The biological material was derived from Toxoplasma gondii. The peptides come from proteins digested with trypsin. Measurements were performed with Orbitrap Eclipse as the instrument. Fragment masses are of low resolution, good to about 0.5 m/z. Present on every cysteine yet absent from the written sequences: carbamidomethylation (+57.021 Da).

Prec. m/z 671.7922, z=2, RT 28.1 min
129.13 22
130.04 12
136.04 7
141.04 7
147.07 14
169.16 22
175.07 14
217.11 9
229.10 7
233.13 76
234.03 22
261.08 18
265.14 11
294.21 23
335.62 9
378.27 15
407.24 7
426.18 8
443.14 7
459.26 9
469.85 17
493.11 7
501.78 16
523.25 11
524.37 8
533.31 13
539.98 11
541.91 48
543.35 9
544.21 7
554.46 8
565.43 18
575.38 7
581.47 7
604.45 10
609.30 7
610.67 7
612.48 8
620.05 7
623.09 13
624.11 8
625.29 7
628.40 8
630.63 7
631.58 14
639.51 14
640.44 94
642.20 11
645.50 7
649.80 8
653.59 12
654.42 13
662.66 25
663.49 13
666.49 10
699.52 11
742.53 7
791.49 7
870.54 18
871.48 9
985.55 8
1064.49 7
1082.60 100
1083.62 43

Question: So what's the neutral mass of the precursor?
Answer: 1341.570 Da. Working: subtract the proton mass 1.00728 from the m/z, then multiply by 2.

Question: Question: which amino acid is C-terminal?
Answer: K, that is, lysine.

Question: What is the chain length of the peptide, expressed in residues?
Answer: Residue count: 12.

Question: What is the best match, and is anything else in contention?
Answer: M[Oxidation]IPDGNGCFTSK (high)

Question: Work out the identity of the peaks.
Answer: 129.13 -> y1-H2O; 147.07 -> y1; 217.11 -> y2-NH3; 233.13 -> a2; 261.08 -> b2; 407.24 -> y7++; 493.11 -> y9++; 541.91 -> y10++; 642.20 -> y5; 662.66 -> p-H2O++; 699.52 -> y6; 870.54 -> y8; 871.48 -> y8 13C; 985.55 -> y9; 1064.49 -> y10-H2O; 1082.60 -> y10; 1083.62 -> y10 13C

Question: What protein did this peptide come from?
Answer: Redoxin domain-containing protein (TGME49_286630, A0A125YMB2), residues 214 to 225.

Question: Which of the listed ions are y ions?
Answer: y1, y5, y6, y7, y8, y9 and y10.